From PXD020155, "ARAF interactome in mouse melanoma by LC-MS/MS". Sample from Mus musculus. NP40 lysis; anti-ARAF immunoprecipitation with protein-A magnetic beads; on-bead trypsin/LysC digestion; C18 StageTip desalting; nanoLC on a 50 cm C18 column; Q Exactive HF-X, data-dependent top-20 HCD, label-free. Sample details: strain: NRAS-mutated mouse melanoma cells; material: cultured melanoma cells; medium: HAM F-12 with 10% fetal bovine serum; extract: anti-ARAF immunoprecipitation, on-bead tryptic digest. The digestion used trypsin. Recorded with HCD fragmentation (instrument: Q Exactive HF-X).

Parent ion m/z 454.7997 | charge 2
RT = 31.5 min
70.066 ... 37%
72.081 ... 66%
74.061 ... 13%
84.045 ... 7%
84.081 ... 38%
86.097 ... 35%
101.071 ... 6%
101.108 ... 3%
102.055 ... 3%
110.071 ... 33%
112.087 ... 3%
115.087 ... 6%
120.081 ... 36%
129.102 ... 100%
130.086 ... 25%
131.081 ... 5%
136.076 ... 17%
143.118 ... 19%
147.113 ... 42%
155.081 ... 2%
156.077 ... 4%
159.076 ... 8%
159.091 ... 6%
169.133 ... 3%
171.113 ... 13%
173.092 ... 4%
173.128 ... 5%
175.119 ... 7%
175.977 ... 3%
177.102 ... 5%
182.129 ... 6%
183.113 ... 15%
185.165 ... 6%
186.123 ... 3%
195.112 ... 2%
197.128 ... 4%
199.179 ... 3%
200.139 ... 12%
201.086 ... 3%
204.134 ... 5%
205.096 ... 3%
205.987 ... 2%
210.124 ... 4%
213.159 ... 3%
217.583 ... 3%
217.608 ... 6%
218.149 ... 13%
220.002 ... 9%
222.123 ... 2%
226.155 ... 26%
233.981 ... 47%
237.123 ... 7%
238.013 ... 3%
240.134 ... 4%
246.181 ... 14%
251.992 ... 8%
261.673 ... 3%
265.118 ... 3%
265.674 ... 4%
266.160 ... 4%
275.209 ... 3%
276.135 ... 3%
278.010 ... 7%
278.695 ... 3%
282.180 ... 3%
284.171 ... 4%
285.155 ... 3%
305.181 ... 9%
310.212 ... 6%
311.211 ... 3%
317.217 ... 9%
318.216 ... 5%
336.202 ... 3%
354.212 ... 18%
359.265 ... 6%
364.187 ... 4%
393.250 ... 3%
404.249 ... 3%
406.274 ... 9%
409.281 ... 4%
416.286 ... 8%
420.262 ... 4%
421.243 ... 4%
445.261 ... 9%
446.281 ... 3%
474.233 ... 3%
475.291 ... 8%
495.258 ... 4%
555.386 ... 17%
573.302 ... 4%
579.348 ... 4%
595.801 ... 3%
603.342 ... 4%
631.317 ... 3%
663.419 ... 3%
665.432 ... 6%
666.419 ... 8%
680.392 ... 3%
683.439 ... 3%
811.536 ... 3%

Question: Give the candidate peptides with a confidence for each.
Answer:
  PKQPVIVK - 0.99

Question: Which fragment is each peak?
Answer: imm(P) 70.066; imm(V) 72.081; imm(Q-NH3) 84.045; imm(K-NH3) 84.081; imm(L/I) 86.097; imm(Q) 101.071; imm(K) 101.108; y1-H2O 129.102; y1-NH3 130.086; y1 147.113; b2 226.155; y2 246.181; int PVI 310.212; b3-H2O 336.202; b3 354.212; y3 359.265; y7^2+ 406.274; int PVIV 409.281; y5 555.386; b6 663.419; y6-NH3 666.419; y6 683.439; y7 811.536

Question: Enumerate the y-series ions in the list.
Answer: y1, y2, y3, y5, y6 and y7.